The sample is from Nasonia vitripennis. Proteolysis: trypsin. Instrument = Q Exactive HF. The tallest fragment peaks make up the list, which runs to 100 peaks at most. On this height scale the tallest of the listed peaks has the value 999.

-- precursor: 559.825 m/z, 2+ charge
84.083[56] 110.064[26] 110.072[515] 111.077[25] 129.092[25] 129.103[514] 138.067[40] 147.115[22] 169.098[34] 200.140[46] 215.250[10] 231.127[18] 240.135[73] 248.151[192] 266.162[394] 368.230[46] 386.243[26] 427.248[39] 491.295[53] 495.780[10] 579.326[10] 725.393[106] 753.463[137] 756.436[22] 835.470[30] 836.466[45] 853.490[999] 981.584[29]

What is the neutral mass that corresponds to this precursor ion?
That works out to 1117.635 Da: (m/z − 1.00728) × 2.

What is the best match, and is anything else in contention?
#1 HKPPRVEQK (prob. 0.99)

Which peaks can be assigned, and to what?
imm. H: 110.072
imm. H M+1: 111.077
y1-H2O+: 129.103
y1+: 147.115
b2-H2O+: 248.151
b2+: 266.162
y7++: 427.248
y8++: 491.295
int. PPRVE: 579.326
y6+: 756.436
y7-NH3+: 836.466
y7+: 853.490
y8+: 981.584

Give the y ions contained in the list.
y1, y6, y7 and y8.

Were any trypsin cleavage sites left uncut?
The sequence shows 1: after R5.